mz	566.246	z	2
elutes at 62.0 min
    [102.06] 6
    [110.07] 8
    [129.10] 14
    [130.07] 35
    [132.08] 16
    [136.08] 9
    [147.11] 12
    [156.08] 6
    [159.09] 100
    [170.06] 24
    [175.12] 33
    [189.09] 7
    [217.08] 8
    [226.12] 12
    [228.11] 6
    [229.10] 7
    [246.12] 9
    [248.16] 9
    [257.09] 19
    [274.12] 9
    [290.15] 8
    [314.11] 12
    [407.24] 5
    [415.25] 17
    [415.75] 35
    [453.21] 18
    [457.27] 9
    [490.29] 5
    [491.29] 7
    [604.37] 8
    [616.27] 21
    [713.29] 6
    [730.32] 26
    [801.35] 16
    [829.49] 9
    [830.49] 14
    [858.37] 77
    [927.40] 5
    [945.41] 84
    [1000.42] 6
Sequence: WSGANYYDR, probability 99%
Matched intensity: 57%
Backbone bonds with an ion: 8 of 8
Observed mass: 1130.477 Da
Ions assigned: {"imm(W)": 159.09, "y8": 945.41, "y7": 858.37, "y1": 175.12, "y5": 730.32, "y4": 616.27, "y3": 453.21, "y6": 801.35, "a2": 246.12, "imm(Y)": 136.08, "b2": 274.12, "y2": 290.15, "y5-NH3": 713.29, "y8-H2O": 927.40}

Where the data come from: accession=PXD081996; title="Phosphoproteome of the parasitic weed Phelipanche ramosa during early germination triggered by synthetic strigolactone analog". Enzymatic digestion was performed using trypsin. Fragmentation by HCD; spectra measured on Orbitrap Exploris 240.